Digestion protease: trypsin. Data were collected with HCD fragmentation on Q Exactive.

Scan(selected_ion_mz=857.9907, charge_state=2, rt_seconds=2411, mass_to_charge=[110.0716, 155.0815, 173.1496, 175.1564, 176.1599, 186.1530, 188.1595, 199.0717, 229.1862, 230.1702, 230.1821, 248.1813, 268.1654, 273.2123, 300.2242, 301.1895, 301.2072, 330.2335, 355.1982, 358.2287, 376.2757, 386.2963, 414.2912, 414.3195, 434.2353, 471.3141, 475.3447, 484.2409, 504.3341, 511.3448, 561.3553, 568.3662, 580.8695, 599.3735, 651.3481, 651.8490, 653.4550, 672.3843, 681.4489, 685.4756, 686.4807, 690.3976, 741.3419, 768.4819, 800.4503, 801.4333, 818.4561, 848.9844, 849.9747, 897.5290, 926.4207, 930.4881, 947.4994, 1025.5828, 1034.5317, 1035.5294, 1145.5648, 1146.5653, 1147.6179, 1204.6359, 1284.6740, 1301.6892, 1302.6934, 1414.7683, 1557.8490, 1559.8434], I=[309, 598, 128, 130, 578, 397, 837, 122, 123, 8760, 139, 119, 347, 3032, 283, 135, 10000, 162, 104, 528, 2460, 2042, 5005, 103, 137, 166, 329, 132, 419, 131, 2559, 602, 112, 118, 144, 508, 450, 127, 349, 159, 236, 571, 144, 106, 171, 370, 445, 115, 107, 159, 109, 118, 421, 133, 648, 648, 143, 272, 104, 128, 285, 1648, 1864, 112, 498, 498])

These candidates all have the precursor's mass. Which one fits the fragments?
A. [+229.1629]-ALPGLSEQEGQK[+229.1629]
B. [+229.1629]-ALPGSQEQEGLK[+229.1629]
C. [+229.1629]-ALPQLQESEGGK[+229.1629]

Option A, [+229.1629]-ALPGLSEQEGQK[+229.1629]. Per candidate, the matched b and y ions number 20 for A, 10 for B and 8 for C.

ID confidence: 99%
Explained peaks:
  155.08 int. PG
  230.17 tag ion
  268.17 int. LPG
  273.21 a1
  301.21 b1
  355.20 int. PGLS
  376.28 y1
  386.30 a2
  414.29 b2
  484.24 int. PGLSE
  504.33 y2
  511.34 b3
  561.36 y3
  568.37 b4
  651.35 y10(2+)
  653.46 a5
  672.38 y4-18
  681.45 b5
  690.40 y4
  768.48 b6
  800.45 y5-18
  801.43 y5-17
  818.46 y5
  848.98 precursor-18(2+)
  897.53 b7
  947.50 y6
  1025.58 b8
  1034.53 y7
  1035.53 y7 iso1
  1147.62 y8
  1204.64 y9
  1284.67 y10-17
  1301.69 y10
  1302.69 y10 iso1
  1414.77 y11